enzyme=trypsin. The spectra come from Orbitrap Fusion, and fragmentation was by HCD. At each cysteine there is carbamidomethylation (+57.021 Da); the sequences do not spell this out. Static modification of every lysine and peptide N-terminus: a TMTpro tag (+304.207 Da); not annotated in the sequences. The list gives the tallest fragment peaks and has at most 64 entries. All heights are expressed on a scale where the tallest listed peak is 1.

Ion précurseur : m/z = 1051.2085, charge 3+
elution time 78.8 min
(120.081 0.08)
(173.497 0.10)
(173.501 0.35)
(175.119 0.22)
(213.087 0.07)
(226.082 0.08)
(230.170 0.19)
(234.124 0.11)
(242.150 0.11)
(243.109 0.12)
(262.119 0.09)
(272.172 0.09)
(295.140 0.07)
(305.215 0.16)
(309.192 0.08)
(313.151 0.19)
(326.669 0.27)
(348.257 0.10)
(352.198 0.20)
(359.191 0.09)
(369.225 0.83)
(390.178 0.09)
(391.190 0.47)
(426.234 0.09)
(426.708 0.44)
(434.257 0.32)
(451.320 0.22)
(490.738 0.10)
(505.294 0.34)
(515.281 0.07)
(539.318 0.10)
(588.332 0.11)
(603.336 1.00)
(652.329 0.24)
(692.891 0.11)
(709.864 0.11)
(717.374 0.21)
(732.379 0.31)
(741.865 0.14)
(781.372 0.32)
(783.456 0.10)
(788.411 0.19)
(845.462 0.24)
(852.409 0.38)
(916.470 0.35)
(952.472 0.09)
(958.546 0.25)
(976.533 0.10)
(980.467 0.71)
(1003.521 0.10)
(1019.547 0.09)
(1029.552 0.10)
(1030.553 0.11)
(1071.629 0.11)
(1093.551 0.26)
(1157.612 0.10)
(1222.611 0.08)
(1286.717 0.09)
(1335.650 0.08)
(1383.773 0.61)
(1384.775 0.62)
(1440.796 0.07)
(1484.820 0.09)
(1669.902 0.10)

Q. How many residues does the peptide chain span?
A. Number of residues: 25.

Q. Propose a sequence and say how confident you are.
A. EAM[Oxidation]EAQIQNFGQTPSQLLIEPHPPR
Confidence: 99%
Could also be: nothing close

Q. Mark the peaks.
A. 175.12 y1 | 272.17 y2 | 369.23 y3 | 603.34 y5 | 732.38 y6 | 845.46 y7 | 958.55 y8 | 1071.63 y9 | 1286.72 y11 | 1383.77 y12 | 1484.82 y13 | 1669.90 y15 | 434.26 b1 | 505.29 b2 | 652.33 b3 | 781.37 b4 | 852.41 b5 | 980.47 b6 | 1093.55 b7 | 1335.65 b9 | 352.20 y3-NH3 | 588.33 b3-CH4SO | 717.37 b4-CH4SO | 788.41 b5-CH4SO | 916.47 b6-CH4SO | 1029.55 b7-CH4SO | 1157.61 b8-CH4SO | 952.47 a6 | 234.12 internal NF-CO | 242.15 internal QI | 243.11 internal QN | 262.12 internal NF | 295.14 internal PSQ-H2O | 313.15 internal PSQ | 390.18 internal QNF | 426.23 internal PSQL | 539.32 internal PSQLL | 120.08 imm. F | 305.22 intact tag | 1030.55 b7-CH4SO M+1 | 1384.78 y12 M+1

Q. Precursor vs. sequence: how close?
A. Since the calculated m/z is 1051.2104, the error works out to -1.8 ppm.

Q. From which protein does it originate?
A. Neurobeachin (Nbea, A0A8I6AB61), residues 2531 to 2555.

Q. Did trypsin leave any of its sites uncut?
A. Count: 0.